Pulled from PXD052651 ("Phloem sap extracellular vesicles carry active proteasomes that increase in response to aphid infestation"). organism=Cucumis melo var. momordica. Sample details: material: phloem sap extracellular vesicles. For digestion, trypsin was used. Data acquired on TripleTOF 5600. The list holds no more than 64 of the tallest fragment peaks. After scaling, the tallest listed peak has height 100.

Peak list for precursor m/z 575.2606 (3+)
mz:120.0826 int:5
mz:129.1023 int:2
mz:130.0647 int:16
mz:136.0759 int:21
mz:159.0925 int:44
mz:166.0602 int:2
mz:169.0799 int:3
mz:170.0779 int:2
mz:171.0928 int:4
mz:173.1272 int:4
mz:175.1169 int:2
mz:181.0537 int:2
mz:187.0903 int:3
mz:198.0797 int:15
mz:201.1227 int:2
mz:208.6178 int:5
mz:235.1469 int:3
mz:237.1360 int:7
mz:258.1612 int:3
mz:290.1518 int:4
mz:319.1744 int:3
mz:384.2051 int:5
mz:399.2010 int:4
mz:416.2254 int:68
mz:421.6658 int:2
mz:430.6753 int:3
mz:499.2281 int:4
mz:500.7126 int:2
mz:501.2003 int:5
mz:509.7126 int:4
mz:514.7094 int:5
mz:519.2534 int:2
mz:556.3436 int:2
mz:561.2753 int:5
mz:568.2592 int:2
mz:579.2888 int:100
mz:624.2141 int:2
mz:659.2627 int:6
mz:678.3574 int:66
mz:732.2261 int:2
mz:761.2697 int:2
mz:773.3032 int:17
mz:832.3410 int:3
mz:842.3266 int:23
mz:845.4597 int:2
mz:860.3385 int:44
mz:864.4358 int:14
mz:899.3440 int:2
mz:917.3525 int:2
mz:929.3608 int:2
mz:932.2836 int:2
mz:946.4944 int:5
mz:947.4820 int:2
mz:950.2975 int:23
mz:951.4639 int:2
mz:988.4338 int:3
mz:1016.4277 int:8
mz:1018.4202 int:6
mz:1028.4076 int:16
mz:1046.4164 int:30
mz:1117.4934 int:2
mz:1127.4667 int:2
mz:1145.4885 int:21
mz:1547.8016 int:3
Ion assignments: [(175.12, "y1 +R"), (319.17, "y3 +SG"), (416.23, "y4 +P"), (208.62, "y4 2+"), (579.29, "y5 +Y"), (290.15, "y5 2+"), (678.36, "y6 +V"), (864.44, "y7 +W"), (951.46, "y8 +S"), (237.14, "b2 +VH"), (384.21, "b3 +F"), (499.23, "b4 +D"), (659.26, "b5 +C(+57.02)"), (773.30, "b6 +N"), (860.34, "b7 +S"), (430.68, "b7 2+"), (1046.42, "b8 +W"), (1145.49, "b9 +V"), (399.20, "y4-NH3"), (561.28, "y5-H2O"), (842.33, "b7-H2O"), (421.67, "b7-H2O 2+"), (1028.41, "b8-H2O"), (514.71, "b8-H2O 2+"), (1127.47, "b9-H2O"), (832.34, "a7"), (1018.42, "a8"), (1117.49, "a9"), (120.08, "Imm-F"), (136.08, "Imm-Y"), (159.09, "Imm-W")]
Candidate: VHFDC(+57.02)NSWVYPSGR (0.98)
Mods: carbamidomethylation on C5
Molecular formula: C77H106N22O22S
Precursor mass error: +1.6 ppm
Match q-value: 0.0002
Residues the ladder does not order: V1-H2, S12-G13